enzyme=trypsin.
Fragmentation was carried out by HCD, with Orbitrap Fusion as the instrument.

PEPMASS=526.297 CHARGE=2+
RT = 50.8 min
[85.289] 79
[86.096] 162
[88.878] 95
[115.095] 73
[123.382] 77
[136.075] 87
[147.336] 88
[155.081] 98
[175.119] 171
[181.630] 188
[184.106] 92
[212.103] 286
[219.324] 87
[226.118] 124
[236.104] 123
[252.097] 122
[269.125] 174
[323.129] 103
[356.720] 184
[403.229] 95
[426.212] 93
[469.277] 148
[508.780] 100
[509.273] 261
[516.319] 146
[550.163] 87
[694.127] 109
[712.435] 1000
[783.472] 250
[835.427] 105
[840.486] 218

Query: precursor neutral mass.
1050.579 Da, i.e. (m/z − 1.00728) × 2.

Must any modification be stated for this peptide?
The answer is no.

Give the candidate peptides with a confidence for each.
NPGAPVLLDR (firm)

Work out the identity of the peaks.
175.12 y1, 403.23 y3, 516.32 y4, 712.44 y6, 356.72 y6²⁺, 783.47 y7, 840.49 y8, 469.28 y9²⁺, 212.10 b2, 269.13 b3, 252.10 b3-NH3, 184.11 a2, 155.08 int PG, 226.12 int PGA, 86.10 immonium L/I